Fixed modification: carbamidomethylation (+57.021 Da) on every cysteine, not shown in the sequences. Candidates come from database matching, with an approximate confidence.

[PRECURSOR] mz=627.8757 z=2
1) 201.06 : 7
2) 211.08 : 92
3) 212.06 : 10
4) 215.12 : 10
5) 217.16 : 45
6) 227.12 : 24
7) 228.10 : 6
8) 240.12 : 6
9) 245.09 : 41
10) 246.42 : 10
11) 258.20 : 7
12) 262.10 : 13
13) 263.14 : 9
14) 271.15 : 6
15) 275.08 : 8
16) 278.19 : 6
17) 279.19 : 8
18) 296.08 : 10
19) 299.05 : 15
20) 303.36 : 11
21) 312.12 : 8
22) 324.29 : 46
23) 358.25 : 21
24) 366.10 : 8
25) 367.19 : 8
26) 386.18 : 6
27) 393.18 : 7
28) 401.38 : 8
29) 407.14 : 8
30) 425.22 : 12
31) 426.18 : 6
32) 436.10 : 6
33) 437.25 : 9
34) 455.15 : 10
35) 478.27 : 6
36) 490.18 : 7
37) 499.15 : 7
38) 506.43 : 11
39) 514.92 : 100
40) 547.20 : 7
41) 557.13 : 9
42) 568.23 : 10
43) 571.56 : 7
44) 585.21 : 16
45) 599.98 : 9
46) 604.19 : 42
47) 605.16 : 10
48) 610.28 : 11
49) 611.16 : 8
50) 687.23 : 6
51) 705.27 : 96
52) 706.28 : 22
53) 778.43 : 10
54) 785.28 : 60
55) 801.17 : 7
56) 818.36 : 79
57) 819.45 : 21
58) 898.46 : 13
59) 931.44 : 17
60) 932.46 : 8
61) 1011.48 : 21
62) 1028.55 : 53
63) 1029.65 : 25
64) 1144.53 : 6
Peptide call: LIPLITGGSQQK (prob. 99%)
Elemental formula: C56H99N15O17
Mass error: +2.0 ppm
Explained intensity: 51%
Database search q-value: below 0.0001
Organism: Bacillus subtilis
Residues the ladder does not order: S9-Q10, Q11-K12
Assignments: 275.08 (y2) | 490.18 (y4) | 547.20 (y5) | 604.19 (y6) | 705.27 (y7) | 818.36 (y8) | 931.44 (y9) | 1028.55 (y10) | 514.92 (y10++) | 227.12 (b2) | 324.29 (b3) | 437.25 (b4) | 258.20 (y2-NH3) | 386.18 (y3-NH3) | 687.23 (y7-H2O) | 1011.48 (y10-NH3) | 296.08 (a3) | 605.16 (y6 iso1) | 706.28 (y7 iso1) | 819.45 (y8 iso1) | 932.46 (y9 iso1) | 1029.65 (y10 iso1)

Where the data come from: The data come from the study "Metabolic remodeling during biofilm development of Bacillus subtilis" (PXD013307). The biological source of the sample is Bacillus subtilis subsp. subtilis NCIB 3610 = ATCC 6051 = DSM 10. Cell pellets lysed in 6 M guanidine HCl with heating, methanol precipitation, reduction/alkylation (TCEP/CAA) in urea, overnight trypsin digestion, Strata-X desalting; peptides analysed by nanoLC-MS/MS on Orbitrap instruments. Sample conditions: strain: NCIB 3610; material: pellicle biofilm cells; time: 32 h. For digestion, trypsin was used. Ion dissociation was performed by HCD. Low-resolution MS/MS; allow 0.5 m/z on fragment masses.